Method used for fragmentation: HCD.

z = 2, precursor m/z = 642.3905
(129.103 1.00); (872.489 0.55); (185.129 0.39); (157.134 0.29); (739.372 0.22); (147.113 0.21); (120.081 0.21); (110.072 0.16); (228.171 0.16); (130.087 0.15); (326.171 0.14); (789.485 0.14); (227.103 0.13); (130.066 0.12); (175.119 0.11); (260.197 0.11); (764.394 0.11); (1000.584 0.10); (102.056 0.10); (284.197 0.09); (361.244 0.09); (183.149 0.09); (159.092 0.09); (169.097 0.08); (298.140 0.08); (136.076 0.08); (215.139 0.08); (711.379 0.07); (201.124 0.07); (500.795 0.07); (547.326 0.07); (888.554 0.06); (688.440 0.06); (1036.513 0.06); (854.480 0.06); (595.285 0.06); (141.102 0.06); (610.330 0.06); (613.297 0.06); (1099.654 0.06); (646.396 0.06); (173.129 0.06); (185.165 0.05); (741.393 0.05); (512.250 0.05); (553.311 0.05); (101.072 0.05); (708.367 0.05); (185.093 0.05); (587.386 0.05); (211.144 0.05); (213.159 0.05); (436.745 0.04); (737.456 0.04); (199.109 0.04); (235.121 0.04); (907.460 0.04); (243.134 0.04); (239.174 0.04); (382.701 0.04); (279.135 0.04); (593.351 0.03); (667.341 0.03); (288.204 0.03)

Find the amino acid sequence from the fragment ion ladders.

For precursor m/z 642.3905 and charge 2+: neutral mass 1282.766 Da.

Reading from the C-terminal end, the y series starts at water plus a proton (19.018):
y1 147.113: +128.095 = K
y2 260.197: +113.084 = L/I
y3 361.244: +101.047 = T
y4 547.326: +186.082 = W
y5 646.396: +99.070 = V
y7 872.489: +226.093 = possibly E + P
y8 1000.584: +128.095 = K
y9 1099.654: +99.070 = V
From the final y ion to the full peptide (MH+): 184.12 = possibly A + L/I

The b ions, taken from the N-terminus, build up from a proton (1.007):
b2 185.129: +184.122 = possibly A + L/I
b3 284.197: +99.068 = V
b 737.456: +453.259 = a stretch that the mass alone does not identify

Sequence with mass gaps: <184.122>VK<226.093>VWTLK. Read L as L or I.

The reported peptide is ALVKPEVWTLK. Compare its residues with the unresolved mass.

184.122 = AL (calculated 184.121)
226.093 = PE (calculated 226.095)
Its calculated mass is 1282.765 Da, and the precursor gives 1282.766.

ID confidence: high, 99%
Annotation:
147.113	y1+
260.197	y2+
361.244	y3+
547.326	y4+
646.396	y5+
872.489	y7+
436.745	y7++
1000.584	y8+
500.795	y8++
1099.654	y9+
185.129	b2+
284.197	b3+
737.456	b7+
129.103	y1-H2O+
130.087	y1-NH3+
854.480	y7-H2O+
157.134	a2+
326.171	int(PEV)
512.250	int(PEVW)
613.297	int(PEVWT)
102.056	immonium E
159.092	immonium W